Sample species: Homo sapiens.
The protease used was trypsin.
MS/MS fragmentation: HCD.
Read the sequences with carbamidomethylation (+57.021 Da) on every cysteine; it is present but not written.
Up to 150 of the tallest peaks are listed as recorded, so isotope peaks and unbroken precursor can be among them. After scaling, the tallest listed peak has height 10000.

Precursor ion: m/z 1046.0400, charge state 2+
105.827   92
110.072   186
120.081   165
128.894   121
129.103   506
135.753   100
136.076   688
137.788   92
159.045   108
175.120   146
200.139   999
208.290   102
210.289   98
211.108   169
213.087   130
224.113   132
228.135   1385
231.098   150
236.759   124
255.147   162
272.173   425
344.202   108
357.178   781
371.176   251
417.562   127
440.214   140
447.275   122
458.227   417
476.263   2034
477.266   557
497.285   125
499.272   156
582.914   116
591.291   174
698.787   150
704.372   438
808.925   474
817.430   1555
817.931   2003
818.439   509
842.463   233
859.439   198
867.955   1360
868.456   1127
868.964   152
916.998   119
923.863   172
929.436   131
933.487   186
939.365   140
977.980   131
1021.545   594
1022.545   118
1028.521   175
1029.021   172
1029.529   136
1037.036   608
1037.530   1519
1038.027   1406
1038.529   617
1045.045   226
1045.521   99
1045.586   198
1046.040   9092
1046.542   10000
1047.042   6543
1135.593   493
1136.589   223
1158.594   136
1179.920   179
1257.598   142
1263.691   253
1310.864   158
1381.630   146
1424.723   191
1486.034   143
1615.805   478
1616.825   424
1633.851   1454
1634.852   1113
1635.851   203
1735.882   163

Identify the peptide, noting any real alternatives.
NLETPLCKNGFLLDGFPR, probability 0.99

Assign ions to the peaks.
120.081 -> immonium F, 175.120 -> y(1), 200.139 -> a(2), 211.108 -> b(2)-NH3, 213.087 -> int(ET-H2O), 228.135 -> b(2), 231.098 -> int(ET), 255.147 -> y(2)-NH3, 272.173 -> y(2), 357.178 -> b(3), 371.176 -> int(PLC), 440.214 -> b(4)-H2O, 458.227 -> b(4), 476.263 -> y(4), 477.266 -> y(4) M+1, 499.272 -> int(PLCK), 591.291 -> y(5), 704.372 -> y(6), 808.925 -> y(14)-NH3^2, 817.430 -> y(14)^2, 817.931 -> y(14)^2 M+1, 818.439 -> y(14)^2 M+2, 859.439 -> y(15)-NH3^2, 867.955 -> y(15)^2, 868.456 -> y(15)^2 M+1, 868.964 -> y(15)^2 M+2, 1021.545 -> y(9), 1022.545 -> y(9) M+1, 1037.036 -> precursor-H2O^2, 1037.530 -> precursor-NH3^2, 1038.027 -> precursor-NH3^2 M+1, 1038.529 -> precursor-NH3^2 M+2, 1046.040 -> precursor^2, 1046.542 -> precursor^2 M+1, 1047.042 -> precursor^2 M+2, 1135.593 -> y(10), 1136.589 -> y(10) M+1, 1257.598 -> b(11)-NH3, 1263.691 -> y(11), 1615.805 -> b(14), 1633.851 -> y(14), 1634.852 -> y(14) M+1, 1635.851 -> y(14) M+2

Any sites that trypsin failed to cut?
It contains 1, located after K8.